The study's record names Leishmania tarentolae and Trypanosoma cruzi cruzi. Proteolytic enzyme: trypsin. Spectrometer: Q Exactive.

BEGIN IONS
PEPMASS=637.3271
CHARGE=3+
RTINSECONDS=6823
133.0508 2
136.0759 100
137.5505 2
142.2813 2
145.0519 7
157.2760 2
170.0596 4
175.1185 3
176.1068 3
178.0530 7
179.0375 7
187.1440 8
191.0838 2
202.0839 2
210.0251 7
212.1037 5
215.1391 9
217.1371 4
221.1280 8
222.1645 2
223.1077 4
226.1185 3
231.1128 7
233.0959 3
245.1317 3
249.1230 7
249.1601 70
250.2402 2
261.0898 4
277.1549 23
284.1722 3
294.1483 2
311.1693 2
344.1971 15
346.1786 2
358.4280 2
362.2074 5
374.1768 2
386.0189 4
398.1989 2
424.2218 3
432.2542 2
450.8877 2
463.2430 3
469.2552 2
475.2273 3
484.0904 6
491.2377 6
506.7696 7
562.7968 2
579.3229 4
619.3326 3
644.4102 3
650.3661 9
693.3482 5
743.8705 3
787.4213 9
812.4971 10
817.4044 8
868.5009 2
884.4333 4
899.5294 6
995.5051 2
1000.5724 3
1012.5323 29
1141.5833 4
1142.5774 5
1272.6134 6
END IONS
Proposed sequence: YLFTLMEPQHAFREK - very high, 99%
Modifications: none; Chemical formula: C89H132N22O23S; Theoretical neutral mass: 1908.9556 Da; Protein's organism: Leishmania tarentolae; Neutral mass: 1908.959 Da; Residues whose order the peaks leave open: Y1-L2, R13-K15
Fragment annotation: 136.0759 imm(Y) | 187.1440 int. TL-CO | 215.1391 int. TL | 217.1371 int. LM-CO | 221.1280 int. FT-CO | 226.1185 int. PQ | 231.1128 int. FT-H2O | 233.0959 int. ME-CO | 245.1317 int. LM | 249.1230 int. FT | 249.1601 a2 | 261.0898 int. ME | 277.1549 b2 | 344.1971 int. LFT-H2O | 346.1786 int. TLM | 362.2074 int. LFT | 374.1768 int. LME | 424.2218 b3 | 432.2542 y3 | 506.7696 y8^2 | 579.3229 y4 | 650.3661 y5 | 693.3482 y11^2 | 743.8705 y12^2 | 787.4213 y6 | 817.4044 y13^2 | 995.5051 b8 | 1012.5323 y8 | 1141.5833 y9 | 1142.5774 y9 M+1 | 1272.6134 y10